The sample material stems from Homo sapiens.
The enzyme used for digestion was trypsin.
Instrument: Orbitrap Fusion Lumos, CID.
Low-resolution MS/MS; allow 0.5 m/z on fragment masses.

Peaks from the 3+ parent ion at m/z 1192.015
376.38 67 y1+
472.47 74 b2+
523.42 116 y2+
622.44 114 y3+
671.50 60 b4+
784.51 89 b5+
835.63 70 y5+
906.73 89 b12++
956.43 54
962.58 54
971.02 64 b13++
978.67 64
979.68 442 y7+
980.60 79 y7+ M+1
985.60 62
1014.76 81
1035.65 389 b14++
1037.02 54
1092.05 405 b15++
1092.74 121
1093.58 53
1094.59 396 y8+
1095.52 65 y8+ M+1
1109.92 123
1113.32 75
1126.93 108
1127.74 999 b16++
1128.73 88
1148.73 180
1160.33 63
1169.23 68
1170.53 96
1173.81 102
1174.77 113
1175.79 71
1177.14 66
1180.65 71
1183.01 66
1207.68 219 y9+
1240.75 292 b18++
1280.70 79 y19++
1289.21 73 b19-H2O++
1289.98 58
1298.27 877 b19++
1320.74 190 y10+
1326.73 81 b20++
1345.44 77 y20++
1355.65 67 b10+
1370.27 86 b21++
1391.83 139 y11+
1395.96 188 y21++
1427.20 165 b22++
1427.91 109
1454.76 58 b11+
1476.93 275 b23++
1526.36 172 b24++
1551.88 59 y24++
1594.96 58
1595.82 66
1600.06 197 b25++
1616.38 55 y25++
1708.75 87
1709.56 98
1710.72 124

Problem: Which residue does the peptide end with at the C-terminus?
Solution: Residue: lysine (K).

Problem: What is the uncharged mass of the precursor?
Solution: Neutral mass = 3 × (m/z − 1.00728) = 3573.023 Da.

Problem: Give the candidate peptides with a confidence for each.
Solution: (+229.16)-LEAQLTENNIVK(+229.16)EELALLDGSNVVFK(+229.16)
Estimated probability: 99%
Next best: nothing close

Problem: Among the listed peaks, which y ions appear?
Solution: y1, y2, y3, y5, y7, y8, y9, y10, y11, y19, y20, y21, y24 and y25.

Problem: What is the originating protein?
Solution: Prefoldin subunit 6 (PFDN6, O15212), residues 33 to 58.

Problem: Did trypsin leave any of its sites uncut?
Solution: 1, located after K12.

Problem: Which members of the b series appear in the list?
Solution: b2, b4, b5, b10, b11, b12, b13, b14, b15, b16, b18, b19, b20, b21, b22, b23, b24 and b25.